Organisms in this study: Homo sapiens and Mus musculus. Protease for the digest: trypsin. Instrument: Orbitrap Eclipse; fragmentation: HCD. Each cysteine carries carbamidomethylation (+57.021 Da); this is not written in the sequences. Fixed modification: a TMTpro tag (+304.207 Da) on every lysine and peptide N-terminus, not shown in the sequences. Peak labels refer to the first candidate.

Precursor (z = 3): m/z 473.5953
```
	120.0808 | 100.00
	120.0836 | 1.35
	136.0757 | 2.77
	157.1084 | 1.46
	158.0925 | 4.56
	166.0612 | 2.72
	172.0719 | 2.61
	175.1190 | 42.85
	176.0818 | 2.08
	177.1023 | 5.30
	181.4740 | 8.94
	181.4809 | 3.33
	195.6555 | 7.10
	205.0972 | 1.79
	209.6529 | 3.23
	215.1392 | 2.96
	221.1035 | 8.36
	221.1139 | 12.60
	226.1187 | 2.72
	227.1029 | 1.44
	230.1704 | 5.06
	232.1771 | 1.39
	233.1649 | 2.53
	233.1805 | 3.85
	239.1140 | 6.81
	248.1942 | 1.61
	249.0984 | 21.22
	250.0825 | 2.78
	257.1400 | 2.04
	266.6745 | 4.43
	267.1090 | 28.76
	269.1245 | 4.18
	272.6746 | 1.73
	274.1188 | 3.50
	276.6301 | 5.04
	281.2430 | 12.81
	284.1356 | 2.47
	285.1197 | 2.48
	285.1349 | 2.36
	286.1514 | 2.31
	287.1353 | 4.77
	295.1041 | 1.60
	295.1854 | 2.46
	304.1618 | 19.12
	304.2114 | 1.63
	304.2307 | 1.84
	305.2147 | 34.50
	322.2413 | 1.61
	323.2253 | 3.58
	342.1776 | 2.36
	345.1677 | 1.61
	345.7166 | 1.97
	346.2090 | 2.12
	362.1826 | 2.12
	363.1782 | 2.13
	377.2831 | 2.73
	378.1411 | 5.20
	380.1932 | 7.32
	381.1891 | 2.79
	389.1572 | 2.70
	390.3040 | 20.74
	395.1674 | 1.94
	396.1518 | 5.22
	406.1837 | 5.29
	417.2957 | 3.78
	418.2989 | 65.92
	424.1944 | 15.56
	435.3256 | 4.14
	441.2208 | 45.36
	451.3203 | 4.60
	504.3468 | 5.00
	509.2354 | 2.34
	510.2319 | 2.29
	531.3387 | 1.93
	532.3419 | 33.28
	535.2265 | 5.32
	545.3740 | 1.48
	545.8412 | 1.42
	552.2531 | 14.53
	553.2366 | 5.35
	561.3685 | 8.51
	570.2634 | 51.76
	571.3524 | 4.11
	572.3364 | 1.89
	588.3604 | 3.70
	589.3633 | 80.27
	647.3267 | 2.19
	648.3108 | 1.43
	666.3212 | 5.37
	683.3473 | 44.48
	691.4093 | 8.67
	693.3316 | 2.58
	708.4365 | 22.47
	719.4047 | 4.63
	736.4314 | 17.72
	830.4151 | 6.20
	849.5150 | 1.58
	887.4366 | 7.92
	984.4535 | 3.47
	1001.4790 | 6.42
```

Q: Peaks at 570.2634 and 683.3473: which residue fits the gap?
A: Difference 113.0839, in line with leucine or isoleucine (L/I) (residue mass 113.0841).

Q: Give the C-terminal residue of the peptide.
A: Residue: arginine (R).

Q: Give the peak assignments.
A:
175.12	y1 +R
304.16	y2 +E
441.22	y3 +H
221.11	y3²⁺
570.26	y4 +E
683.35	y5 +L
342.18	y5²⁺
830.42	y6 +F
887.44	y7 +G
1001.48	y8 +N
418.30	b1 +L
532.34	b2 +N
589.36	b3 +G
736.43	b4 +F
849.52	b5 +L
157.11	y1-H2O
158.09	y1-NH3
286.15	y2-H2O
287.14	y2-NH3
424.19	y3-NH3
552.25	y4-H2O
553.24	y4-NH3
276.63	y4-H2O²⁺
666.32	y5-NH3
984.45	y8-NH3
571.35	b3-H2O
572.34	b3-NH3
719.40	b4-NH3
390.30	a1
504.35	a2
561.37	a3
708.44	a4
172.07	internal NG
177.10	internal GF-CO
205.10	internal GF
239.11	internal EH-CO
249.10	internal EH-H2O
267.11	internal EH
362.18	internal LEH-H2O
378.14	internal EHE-H2O
380.19	internal LEH
396.15	internal EHE
509.24	internal LEHE
120.08	imm(F)
305.21	intact tag

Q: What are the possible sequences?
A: LNGFLEHER
Match confidence: near certain

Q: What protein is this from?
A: Cytospin-B (Specc1, Q5SXY1, Mus musculus), residues 518 to 526.

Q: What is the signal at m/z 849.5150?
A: Peak m/z 849.5150 -> b5: the first 5 residues (LNGFL), charge 1+.

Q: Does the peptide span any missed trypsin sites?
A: None.

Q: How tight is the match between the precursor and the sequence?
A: By calculation the m/z is 473.5952, which means an error of +0.2 ppm.